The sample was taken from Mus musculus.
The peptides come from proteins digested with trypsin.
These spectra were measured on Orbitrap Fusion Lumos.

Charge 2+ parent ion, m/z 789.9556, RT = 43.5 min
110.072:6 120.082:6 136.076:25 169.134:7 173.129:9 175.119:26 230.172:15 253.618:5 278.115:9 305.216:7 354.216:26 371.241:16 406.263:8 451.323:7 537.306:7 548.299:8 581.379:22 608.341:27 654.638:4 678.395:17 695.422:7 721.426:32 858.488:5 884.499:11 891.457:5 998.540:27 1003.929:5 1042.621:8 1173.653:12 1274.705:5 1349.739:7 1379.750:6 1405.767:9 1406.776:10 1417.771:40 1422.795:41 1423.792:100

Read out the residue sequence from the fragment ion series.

The precursor has m/z 789.9556 and charge 2+, which gives a neutral mass of 1577.897 Da.

From the C-terminus, the y series, with water plus one proton (19.018) as its origin:
y1 175.119: +156.101 = R
y3 371.241: +196.122 = a gap that fits P + V (order open)
y5 581.379: +210.138 = a gap that fits L/I + P (order open)
y6 695.422: +114.043 = N
y7 858.488: +163.066 = Y
y(n) 1173.653: +315.165 = a stretch of undetermined residues
The whole peptide (MH+) lies 405.25 above the last y ion, matching T with the terminal +304.21

Start at 1.007 (a proton) and follow the b series from the N-terminus:
b1 406.263: +405.256 = T with the terminal +304.21
b2 537.306: +131.043 = M
b3 608.341: +71.035 = A
b4 721.426: +113.085 = L/I
b5 884.499: +163.073 = Y
b6 998.540: +114.041 = N

From these steps alone: (tmtpro)-TMALYN(210.138 Da)(196.122 Da)R. Leu and Ile weigh the same, so both are written L.

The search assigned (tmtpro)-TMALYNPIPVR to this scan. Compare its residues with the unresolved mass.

The gap of 210.138 is PI, calculated 210.137.
The gap of 196.122 is PV, calculated 196.121.
Peptide mass: 1577.892 Da (calculated).

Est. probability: 99%
Assigned peaks: imm. Y = 136.076, y(1) = 175.119, internal YN = 278.115, whole tag = 305.216, y(3)-NH3 = 354.216, y(3) = 371.241, b(1) = 406.263, b(2) = 537.306, y(5) = 581.379, b(3) = 608.341, y(6)-NH3 = 678.395, y(6) = 695.422, b(4) = 721.426, y(7) = 858.488, b(5) = 884.499, b(6) = 998.540, y(10) = 1173.653